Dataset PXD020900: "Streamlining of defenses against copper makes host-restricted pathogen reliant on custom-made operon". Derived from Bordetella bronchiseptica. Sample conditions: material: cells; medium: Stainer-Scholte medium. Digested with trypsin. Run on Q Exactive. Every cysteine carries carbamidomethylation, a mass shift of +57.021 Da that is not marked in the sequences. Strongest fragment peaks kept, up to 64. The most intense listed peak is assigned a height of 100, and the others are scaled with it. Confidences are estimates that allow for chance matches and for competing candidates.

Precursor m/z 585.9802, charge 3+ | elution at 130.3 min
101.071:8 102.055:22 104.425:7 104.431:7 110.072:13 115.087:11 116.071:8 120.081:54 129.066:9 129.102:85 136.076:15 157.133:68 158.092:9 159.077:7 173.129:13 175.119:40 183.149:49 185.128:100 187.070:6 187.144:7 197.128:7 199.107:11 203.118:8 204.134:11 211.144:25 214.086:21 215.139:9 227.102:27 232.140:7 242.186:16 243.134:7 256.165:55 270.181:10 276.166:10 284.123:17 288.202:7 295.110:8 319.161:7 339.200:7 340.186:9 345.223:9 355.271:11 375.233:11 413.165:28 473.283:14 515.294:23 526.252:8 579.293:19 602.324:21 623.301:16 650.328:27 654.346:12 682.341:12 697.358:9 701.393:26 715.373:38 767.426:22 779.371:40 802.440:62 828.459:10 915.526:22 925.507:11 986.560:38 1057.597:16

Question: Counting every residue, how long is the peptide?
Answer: The peptide is 16 residues long.

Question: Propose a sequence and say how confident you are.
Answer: LKLPEGEPIEAGM[Oxidation]VTR, 0.99

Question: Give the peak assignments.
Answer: 175.119 y1+, 276.166 y2+, 375.233 y3+, 579.293 y5+, 650.328 y6+, 779.371 y7+, 242.186 b2+, 355.271 b3+, 767.426 b7+, 158.092 y1-NH3+, 515.294 y5-CH4SO+, 715.373 y7-CH4SO+, 828.459 y8-CH4SO+, 925.507 y9-CH4SO+, 102.055 E immonium

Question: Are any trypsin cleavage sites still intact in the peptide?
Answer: The missed-cleavage count is 1, with no cut after K2.

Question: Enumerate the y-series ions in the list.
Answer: y1, y2, y3, y5, y6 and y7.

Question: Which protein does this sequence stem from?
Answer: Protein translocase subunit SecA (secA, Q7WFT1), residues 617 to 632.